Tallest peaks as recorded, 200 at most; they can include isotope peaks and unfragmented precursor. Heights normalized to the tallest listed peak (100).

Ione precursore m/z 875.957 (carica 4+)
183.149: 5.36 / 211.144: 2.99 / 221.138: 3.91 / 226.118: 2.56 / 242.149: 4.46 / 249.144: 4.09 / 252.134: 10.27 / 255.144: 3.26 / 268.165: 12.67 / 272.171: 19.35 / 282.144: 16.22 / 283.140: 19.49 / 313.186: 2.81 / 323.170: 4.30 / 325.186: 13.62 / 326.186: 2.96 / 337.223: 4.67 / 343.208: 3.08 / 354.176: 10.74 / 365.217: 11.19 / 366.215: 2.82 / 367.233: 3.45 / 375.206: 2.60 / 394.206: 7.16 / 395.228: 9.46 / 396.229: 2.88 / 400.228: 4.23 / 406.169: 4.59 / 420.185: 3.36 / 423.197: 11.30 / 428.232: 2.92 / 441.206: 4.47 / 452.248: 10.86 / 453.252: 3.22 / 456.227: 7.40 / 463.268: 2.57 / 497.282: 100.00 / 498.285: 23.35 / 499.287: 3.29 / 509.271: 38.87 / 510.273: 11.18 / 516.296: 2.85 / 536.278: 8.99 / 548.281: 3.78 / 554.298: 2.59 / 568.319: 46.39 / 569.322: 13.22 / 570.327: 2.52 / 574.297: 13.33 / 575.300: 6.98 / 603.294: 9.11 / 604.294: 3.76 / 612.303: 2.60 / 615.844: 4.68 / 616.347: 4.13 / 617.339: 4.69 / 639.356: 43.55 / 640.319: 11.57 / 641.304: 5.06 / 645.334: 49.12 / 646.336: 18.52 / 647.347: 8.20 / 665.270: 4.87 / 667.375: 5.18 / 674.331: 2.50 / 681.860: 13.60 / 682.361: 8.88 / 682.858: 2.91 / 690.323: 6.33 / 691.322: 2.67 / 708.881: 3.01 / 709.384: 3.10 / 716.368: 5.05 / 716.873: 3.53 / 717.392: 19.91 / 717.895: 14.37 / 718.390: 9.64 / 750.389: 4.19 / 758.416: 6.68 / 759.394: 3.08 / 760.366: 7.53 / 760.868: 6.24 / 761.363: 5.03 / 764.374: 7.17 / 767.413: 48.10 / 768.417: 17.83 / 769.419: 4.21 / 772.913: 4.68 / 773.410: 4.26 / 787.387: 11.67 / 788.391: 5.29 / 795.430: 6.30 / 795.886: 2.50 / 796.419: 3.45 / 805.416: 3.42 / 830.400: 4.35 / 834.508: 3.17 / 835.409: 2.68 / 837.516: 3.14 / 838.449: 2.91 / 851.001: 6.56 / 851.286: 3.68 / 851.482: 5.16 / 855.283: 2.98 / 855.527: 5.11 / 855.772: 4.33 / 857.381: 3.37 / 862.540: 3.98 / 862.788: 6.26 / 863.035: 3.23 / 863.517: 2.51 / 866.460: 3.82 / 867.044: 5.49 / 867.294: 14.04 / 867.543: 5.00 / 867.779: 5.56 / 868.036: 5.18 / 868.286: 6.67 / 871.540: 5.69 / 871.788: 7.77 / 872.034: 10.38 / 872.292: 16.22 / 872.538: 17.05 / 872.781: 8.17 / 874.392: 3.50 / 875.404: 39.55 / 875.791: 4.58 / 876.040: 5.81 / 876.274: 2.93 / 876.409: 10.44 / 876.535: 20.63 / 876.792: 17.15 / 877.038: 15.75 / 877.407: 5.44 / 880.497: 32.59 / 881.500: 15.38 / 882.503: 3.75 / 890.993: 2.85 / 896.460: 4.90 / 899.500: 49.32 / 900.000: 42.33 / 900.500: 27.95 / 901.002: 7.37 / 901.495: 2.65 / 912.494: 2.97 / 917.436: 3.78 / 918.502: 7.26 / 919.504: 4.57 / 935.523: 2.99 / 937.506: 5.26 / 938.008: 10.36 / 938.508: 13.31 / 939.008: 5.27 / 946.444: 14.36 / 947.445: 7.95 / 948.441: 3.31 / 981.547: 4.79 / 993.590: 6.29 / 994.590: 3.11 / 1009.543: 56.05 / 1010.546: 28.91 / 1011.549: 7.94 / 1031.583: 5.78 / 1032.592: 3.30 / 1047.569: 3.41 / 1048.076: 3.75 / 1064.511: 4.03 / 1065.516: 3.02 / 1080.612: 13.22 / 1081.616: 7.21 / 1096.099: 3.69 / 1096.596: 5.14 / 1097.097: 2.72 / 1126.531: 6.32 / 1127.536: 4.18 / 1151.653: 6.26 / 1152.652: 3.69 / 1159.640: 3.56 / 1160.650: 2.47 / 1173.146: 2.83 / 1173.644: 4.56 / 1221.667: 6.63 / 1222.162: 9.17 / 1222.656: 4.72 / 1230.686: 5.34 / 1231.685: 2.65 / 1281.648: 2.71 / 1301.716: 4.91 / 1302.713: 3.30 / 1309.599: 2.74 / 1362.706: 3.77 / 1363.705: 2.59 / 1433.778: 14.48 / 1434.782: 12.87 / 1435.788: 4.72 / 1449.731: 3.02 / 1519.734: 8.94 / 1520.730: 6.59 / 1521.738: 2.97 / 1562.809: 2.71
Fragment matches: PL-CO internal 183.149, PL internal 211.144, QP internal 226.118, LQ internal 242.149, y5^2 249.144, PPG internal 252.134, y2-NH3 255.144, PLG internal 268.165, y2 272.171, b3 282.144, GQP internal 283.140, LQA internal 313.186, QPP internal 323.170, PLGG internal 325.186, PLGG internal 13C 326.186, y3 343.208, PGQA internal 354.176, PPGL internal 365.217, a4 367.233, PPQA internal 394.206, b4 395.228, b4 13C 396.229, y4 400.228, FSGQ internal 420.185, PGQAS internal 441.206, b5 452.248, b5 13C 453.252, PLGGM internal 456.227, y5 497.282, y5 13C 498.285, y5 13C2 499.287, b6 509.271, b6 13C 510.273, PGPPQA internal 548.281, y6 568.319, y6 13C 569.322, y6 13C2 570.327, PPGPPQ internal 574.297, PPGPPQ internal 13C 575.300, PLGGMF internal 603.294, PLGGMF internal 13C 604.294, y7 639.356, y15-NH3^2 708.881, y15-NH3^2 13C 709.384, y15^2 717.392, y15^2 13C 717.895, y8-NH3 750.389, y8 767.413, y8 13C 768.417, y8 13C2 769.419, y9 880.497, y9 13C 881.500, y9 13C2 882.503, y19-NH3^2 890.993, y19^2 899.500, y19^2 13C 900.000, y19^2 13C2 900.500, y19^2 13C3 901.002, y10 993.590, y10 13C 994.590, y22^2 1047.569, y22^2 13C 1048.076, y11 1080.612, y11 13C 1081.616, y23^2 1096.099, y23^2 13C 1096.596, y23^2 13C2 1097.097, y12 1151.653, y12 13C 1152.652, y25^2 1173.146, y25^2 13C 1173.644, y26^2 1221.667, y26^2 13C 1222.162, y26^2 13C2 1222.656, y15 1433.778, y15 13C 1434.782, y15 13C2 1435.788
Assignment: (ac)-AAPLGGMFSGQPPGPPQAPPGLPGQASLLQAAPGAPR (almost certain, 99%)
Modified residues: acetylation on the N-terminus; Share of listed intensity explained: 52%; Backbone bonds with an ion: 21 of 36; Protein: Mediator of RNA polymerase II transcription subunit 28 (MED28, Q9H204); Organism: Homo sapiens; Stretches of unproven order: A1-P3, M7-Q11, P13-G14, P16-A18, P19-L22, P23-Q25, P36-R37

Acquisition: The analysed material came from Homo sapiens. Recorded for this sample: strain: BT-474; material: cultured breast cancer cells; extract: full proteome, hydrophilic strong anion exchange fractionation; fraction: 1. Digest: trypsin. Fragmentation mode: HCD.